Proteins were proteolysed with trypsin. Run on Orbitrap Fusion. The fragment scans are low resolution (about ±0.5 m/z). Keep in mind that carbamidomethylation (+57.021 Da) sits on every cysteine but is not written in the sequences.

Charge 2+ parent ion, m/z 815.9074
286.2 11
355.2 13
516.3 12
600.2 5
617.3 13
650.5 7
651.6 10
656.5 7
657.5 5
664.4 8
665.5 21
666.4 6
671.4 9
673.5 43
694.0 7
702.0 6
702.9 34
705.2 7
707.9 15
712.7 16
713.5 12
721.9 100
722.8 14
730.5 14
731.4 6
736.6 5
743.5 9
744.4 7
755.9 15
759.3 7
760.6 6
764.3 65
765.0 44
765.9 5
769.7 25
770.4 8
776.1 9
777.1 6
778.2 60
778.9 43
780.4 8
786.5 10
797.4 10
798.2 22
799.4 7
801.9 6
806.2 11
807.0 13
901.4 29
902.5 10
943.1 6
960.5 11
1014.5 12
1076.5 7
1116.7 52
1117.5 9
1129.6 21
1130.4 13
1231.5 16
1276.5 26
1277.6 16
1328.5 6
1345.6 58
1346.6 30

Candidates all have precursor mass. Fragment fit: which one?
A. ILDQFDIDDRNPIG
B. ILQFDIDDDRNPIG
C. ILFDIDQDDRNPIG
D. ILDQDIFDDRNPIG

It's B: ILQFDIDDDRNPIG.

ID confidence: 99%
Explained peaks: y3 286.2, y6 671.4, y7 786.5, y8 901.4, y9 1014.5, y10 1129.6, y11 1276.5, y12(2+) 702.9, y13(2+) 759.3, b3 355.2, b5 617.3, b6 730.5, b8 960.5, b10 1231.5, b11 1345.6, b11(2+) 673.5, b12(2+) 721.9, b13(2+) 778.2, b5-NH3 600.2, b11-NH3 1328.5, parent-H2O(2+) 807.0, b6+i 731.4, y8+i 902.5, y10+i 1130.4, y11+i 1277.6, b11+i 1346.6